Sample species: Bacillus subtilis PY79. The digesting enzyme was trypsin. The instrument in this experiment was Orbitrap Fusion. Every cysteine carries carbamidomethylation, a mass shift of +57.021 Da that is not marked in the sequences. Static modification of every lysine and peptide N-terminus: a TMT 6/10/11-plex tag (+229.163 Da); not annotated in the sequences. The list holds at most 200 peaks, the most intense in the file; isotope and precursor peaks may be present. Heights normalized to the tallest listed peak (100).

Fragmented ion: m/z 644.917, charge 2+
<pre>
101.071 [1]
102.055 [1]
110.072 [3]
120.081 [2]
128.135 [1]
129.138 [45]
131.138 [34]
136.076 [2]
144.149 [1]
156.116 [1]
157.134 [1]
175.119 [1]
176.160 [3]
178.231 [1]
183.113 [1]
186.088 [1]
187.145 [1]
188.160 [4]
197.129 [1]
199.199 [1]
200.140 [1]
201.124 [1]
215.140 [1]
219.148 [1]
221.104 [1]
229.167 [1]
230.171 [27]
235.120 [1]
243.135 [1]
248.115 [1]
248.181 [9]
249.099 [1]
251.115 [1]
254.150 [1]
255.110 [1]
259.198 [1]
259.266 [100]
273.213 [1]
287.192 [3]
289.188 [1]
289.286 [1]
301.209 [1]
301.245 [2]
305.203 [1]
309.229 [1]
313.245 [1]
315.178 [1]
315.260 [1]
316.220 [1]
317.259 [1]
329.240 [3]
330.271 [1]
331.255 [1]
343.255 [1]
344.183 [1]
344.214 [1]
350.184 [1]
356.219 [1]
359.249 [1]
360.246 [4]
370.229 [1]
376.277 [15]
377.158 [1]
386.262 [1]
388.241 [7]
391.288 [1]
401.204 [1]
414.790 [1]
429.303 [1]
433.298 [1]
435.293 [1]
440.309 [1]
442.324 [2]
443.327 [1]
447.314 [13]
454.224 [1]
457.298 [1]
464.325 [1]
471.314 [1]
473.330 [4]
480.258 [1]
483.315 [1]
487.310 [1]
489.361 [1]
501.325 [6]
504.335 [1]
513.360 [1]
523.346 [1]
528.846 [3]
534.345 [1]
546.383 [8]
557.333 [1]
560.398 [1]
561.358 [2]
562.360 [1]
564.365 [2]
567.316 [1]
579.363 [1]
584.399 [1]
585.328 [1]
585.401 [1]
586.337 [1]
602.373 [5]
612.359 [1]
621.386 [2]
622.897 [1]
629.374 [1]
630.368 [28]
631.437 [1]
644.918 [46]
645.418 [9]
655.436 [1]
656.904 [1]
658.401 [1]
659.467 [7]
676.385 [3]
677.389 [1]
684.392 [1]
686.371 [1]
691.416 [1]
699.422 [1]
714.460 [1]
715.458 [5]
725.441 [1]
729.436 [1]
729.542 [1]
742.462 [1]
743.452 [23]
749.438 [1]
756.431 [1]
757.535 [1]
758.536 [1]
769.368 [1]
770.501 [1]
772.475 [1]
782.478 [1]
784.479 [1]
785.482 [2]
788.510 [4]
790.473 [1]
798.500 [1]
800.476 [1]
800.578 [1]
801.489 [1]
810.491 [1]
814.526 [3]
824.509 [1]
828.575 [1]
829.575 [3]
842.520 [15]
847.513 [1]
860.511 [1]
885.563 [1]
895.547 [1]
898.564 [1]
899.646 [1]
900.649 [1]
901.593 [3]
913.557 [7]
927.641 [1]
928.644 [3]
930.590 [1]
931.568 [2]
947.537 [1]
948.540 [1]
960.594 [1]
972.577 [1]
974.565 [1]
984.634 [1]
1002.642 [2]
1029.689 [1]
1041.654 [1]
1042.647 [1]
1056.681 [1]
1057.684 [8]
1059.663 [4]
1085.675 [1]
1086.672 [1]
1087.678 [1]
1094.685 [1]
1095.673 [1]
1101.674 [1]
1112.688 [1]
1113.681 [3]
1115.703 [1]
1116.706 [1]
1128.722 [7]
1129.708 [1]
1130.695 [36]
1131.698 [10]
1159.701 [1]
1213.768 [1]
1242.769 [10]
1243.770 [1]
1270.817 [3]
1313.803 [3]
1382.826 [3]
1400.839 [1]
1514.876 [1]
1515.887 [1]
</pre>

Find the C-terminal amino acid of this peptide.
That is lysine (K).

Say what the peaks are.
376.277 is y1+ +K | 447.314 is y2+ +A | 546.383 is y3+ +V | 659.467 is y4+ +L | 788.510 is y5+ +E | 901.593 is y6+ +L | 1002.642 is y7+ +T | 287.192 is b1+ +G | 388.241 is b2+ +T | 501.325 is b3+ +L | 630.368 is b4+ +E | 743.452 is b5+ +L | 842.520 is b6+ +V | 913.557 is b7+ +A | 359.249 is y1-NH3+ | 429.303 is y2-H2O+ | 770.501 is y5-H2O+ | 984.634 is y7-H2O+ | 370.229 is b2-H2O+ | 483.315 is b3-H2O+ | 612.359 is b4-H2O+ | 725.441 is b5-H2O+ | 824.509 is b6-H2O+ | 895.547 is b7-H2O+ | 259.198 is a1+ | 360.246 is a2+ | 473.330 is a3+ | 602.373 is a4+ | 715.458 is a5+ | 814.526 is a6+ | 885.563 is a7+ | 644.918 is precursor++ | 344.183 is int TLE | 356.219 is int LEL | 102.055 is E immonium | 230.171 is intact tag | 128.135 is reporter ion | 129.138 is reporter ion | 131.138 is reporter ion | 645.418 is precursor++ isotope

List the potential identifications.
GTLELVAK
Estimated probability: 99%

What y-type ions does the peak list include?
y1, y2, y3, y4, y5, y6 and y7.

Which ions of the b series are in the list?
b1, b2, b3, b4, b5, b6 and b7.

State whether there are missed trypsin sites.
There are none.

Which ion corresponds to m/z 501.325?
At m/z 501.325 the ion is b3+, which denotes the first 3 residues (GTL), charge 1+.